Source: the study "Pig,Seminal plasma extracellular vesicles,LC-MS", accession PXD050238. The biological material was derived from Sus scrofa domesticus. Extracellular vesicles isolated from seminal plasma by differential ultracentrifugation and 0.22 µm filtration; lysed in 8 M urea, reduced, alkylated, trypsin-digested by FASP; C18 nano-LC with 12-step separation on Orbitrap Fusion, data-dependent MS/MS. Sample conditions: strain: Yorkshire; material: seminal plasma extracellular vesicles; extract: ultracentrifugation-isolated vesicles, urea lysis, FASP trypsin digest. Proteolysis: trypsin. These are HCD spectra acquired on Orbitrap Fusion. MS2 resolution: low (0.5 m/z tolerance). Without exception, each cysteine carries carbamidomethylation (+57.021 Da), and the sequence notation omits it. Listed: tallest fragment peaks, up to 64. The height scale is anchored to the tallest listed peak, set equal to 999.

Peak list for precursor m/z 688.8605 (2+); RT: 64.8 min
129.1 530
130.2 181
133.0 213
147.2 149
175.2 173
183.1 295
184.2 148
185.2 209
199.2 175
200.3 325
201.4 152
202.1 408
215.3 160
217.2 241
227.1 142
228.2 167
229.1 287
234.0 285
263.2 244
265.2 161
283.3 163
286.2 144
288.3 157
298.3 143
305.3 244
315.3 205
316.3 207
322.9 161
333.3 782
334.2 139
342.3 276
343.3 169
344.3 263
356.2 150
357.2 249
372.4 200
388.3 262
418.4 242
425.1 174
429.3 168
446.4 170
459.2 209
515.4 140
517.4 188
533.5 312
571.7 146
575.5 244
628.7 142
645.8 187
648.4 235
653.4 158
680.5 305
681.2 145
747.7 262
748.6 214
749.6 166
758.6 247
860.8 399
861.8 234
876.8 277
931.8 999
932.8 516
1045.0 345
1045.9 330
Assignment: NSMIALVDN[+0.9840]LASK
ID confidence: confident
Mods: deamidation on N9 | Calculated monoisotopic mass: 1375.7017 Da | Precursor mass error: +3.4 ppm | Share of listed intensity explained: 43% | Protein's organism: Sus scrofa | Order not fixed by the main ion series: N1-S2, N9-S12
Peak annotations: 147.2 y1; 533.5 y5; 648.4 y6; 747.7 y7; 860.8 y8; 931.8 y9; 1045.0 y10; 202.1 b2; 333.3 b3; 446.4 b4; 517.4 b5; 217.2 y2-NH3; 288.3 y3-NH3; 515.4 y5-H2O; 185.2 b2-NH3; 315.3 b3-H2O; 316.3 b3-NH3; 429.3 b4-NH3; 305.3 y3 or a3; 418.4 y4 or a4; 861.8 y8 iso1; 932.8 y9 iso1